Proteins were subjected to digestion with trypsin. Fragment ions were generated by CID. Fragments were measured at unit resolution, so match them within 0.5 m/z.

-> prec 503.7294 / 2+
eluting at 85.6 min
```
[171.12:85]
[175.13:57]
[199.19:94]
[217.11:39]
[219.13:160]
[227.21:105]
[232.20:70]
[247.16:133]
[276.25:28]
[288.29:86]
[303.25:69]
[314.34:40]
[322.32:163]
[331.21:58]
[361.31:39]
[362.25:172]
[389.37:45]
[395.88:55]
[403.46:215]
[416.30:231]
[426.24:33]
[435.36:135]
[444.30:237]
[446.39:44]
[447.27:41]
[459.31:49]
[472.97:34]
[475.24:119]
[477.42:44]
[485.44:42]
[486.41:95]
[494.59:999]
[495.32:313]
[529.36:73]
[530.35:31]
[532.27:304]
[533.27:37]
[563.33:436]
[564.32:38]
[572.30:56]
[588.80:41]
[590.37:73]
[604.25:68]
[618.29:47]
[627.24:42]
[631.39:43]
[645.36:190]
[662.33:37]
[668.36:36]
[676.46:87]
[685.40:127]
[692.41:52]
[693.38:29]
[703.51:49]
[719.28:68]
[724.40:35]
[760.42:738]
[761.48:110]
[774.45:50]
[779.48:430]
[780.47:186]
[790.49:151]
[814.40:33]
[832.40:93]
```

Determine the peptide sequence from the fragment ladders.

For precursor m/z 503.7294 and charge 2+: neutral mass 1005.444 Da.

y ions read from the C-terminal end; the starting point is water plus a proton (19.018):
y1 175.13: +156.11 = R
y2 288.29: +113.16 = L/I
y3 403.46: +115.17 = D
y4 532.27: +128.81 = E
y5 645.36: +113.09 = L/I
y6 760.42: +115.06 = D
The last y ion falls 246.03 short of MH+, which corresponds to possibly D + M, or F + V, or M(+15.99) + V

b series, N-terminal residue first, counted from a proton (1.007):
b2 247.16: +246.15 = possibly D + M, or F + V, or M(+15.99) + V
b3 362.25: +115.09 = D
b4 475.24: +112.99 = L/I
b5 604.25: +129.01 = E
b6 719.28: +115.03 = D
b7 832.40: +113.12 = L/I
What is left from the last b ion to MH+ less water: 156.04 = R

What the steps support is [gap 246.15]DLEDLR; they leave the rest open. L stands for leucine or isoleucine, which have the same mass.

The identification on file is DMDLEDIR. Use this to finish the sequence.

DM accounts for the 246.15 gap (calc. 246.067).
Peptide mass: 1005.444 Da (calculated).

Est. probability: 0.99
Interpreted peaks:
175.13,y1
288.29,y2
403.46,y3
532.27,y4
645.36,y5
760.42,y6
247.16,b2
362.25,b3
475.24,b4
604.25,b5
719.28,b6
832.40,b7
814.40,b7-H2O
219.13,a2
494.59,prec-H2O^2
533.27,y4 M+1
761.48,y6 M+1